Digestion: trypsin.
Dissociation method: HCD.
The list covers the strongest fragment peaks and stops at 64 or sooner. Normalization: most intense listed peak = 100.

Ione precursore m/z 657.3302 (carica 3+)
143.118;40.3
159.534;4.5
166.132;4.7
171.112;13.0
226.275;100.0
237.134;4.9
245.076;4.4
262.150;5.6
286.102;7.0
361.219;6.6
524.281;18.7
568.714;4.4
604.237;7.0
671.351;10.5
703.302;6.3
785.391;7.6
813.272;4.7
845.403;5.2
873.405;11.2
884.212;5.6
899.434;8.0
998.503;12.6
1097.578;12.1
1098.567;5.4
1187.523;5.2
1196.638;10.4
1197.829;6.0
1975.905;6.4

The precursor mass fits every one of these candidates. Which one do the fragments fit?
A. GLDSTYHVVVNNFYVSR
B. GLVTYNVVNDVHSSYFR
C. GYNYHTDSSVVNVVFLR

Option A. Series b and y, matched ions: 11 for A, 1 for B and 0 for C.

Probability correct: 0.99
Peak annotations: 143.118 [a2]; 171.112 [b2]; 237.134 [int(HV)]; 262.150 [y2]; 361.219 [y3]; 524.281 [y4]; 671.351 [y5]; 785.391 [y6]; 873.405 [b8]; 899.434 [y7]; 998.503 [y8]; 1097.578 [y9]; 1196.638 [y10]